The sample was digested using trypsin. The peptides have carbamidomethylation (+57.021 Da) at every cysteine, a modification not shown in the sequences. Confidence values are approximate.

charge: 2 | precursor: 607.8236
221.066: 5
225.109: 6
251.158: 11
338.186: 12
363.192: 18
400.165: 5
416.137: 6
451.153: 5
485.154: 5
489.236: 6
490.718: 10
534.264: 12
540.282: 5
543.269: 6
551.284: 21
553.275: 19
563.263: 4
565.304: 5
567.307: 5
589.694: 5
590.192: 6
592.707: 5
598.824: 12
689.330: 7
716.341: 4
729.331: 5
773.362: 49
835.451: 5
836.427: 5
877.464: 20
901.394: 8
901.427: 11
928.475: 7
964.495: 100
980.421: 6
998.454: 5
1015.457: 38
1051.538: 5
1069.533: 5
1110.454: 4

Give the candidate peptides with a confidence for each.
* IHSINSSISEK, near certain, 99%

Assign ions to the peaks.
[(363.19, "y(3)"), (877.46, "y(8)"), (964.50, "y(9)"), (551.28, "y(10)^2+"), (338.19, "b(3)"), (565.30, "b(5)"), (598.82, "prec-18^2+")]

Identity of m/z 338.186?
m/z 338.186 is due to b(3), that is, the first 3 residues (IHS), charge 1+.

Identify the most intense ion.
The ion y(9) accounts for m/z 964.495: the last 9 residues (SINSSISEK), charge 1+.